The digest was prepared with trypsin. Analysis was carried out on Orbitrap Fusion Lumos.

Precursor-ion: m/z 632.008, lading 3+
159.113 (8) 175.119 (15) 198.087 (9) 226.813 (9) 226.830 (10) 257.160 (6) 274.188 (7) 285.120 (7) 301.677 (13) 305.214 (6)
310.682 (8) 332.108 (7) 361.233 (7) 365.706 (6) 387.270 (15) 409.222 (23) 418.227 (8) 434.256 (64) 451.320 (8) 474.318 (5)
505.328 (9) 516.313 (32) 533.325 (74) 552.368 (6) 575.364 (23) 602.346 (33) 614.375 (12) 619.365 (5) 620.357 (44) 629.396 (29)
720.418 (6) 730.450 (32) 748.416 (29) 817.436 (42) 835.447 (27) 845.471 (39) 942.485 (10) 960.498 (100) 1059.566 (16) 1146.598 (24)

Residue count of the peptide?
A total of 14 residues.

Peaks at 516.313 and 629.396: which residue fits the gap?
Here the gap is 113.083, a match for leucine or isoleucine (L/I) with its residue mass of 113.084.

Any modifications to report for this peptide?
Yes. What should be reported: a TMTpro tag on the N-terminus.

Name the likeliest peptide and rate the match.
1) (tmtpro)-EVSQSVDDTIELVR (near certain)

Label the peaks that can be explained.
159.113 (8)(?) 175.119 (15)(y1) 198.087 (9)(?) 226.813 (9)(?) 226.830 (10)(?) 257.160 (6)(y2-NH3) 274.188 (7)(y2) 285.120 (7)(?) 301.677 (13)(?) 305.214 (6)(tag ion)
310.682 (8)(?) 332.108 (7)(internal DDT) 361.233 (7)(?) 365.706 (6)(?) 387.270 (15)(y3) 409.222 (23)(?) 418.227 (8)(?) 434.256 (64)(b1) 451.320 (8)(?) 474.318 (5)(?)
505.328 (9)(a2) 516.313 (32)(y4) 533.325 (74)(b2) 552.368 (6)(?) 575.364 (23)(?) 602.346 (33)(b3-H2O) 614.375 (12)(?) 619.365 (5)(?) 620.357 (44)(b3) 629.396 (29)(y5)
720.418 (6)(a4) 730.450 (32)(y6) 748.416 (29)(b4) 817.436 (42)(b5-H2O) 835.447 (27)(b5) 845.471 (39)(y7) 942.485 (10)(y8-H2O) 960.498 (100)(y8) 1059.566 (16)(y9) 1146.598 (24)(y10)

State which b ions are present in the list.
b1, b2, b3, b4 and b5.

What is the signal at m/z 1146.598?
m/z: 1146.598 | Ion: y10 | Description: the last 10 residues (SVDDTIELVR), charge 1+

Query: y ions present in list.
y1, y2, y3, y4, y5, y6, y7, y8, y9 and y10.

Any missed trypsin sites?
No.